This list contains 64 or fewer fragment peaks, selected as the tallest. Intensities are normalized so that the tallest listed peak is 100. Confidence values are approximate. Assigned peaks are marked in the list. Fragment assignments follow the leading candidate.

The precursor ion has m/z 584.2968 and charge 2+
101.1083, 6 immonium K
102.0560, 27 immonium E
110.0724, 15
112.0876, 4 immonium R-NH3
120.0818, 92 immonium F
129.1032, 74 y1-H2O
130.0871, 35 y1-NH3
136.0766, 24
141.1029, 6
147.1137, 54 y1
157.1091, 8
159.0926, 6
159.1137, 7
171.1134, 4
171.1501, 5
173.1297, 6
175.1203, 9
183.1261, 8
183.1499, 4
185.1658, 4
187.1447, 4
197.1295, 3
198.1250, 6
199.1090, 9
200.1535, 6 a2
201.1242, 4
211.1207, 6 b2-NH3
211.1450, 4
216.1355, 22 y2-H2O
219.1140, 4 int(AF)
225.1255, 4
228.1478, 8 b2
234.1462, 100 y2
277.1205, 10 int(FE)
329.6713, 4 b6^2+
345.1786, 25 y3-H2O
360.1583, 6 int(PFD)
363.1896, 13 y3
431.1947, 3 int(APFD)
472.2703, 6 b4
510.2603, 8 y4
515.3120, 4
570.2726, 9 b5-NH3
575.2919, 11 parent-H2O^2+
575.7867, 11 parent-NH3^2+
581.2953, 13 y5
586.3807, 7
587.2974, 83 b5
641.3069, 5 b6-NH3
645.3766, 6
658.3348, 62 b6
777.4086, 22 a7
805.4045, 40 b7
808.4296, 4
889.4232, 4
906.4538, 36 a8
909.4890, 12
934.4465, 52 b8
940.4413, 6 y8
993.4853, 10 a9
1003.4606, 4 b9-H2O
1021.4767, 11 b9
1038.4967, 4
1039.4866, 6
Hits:
#1 RAPFDAFESK: 99%
Mods: none
Molecular formula: C53H78N14O16
Precursor mass error: +6.0 ppm
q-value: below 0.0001
Protein's organism: Candida albicans
Observed mass: 1166.579 Da

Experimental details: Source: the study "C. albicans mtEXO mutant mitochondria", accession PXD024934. The sample was prepared from Candida albicans. Sample conditions: material: isolated mitochondria; extract: FASP trypsin digest. Peptides were generated by digestion with trypsin. The spectra come from LTQ Orbitrap Elite, and fragmentation was by HCD.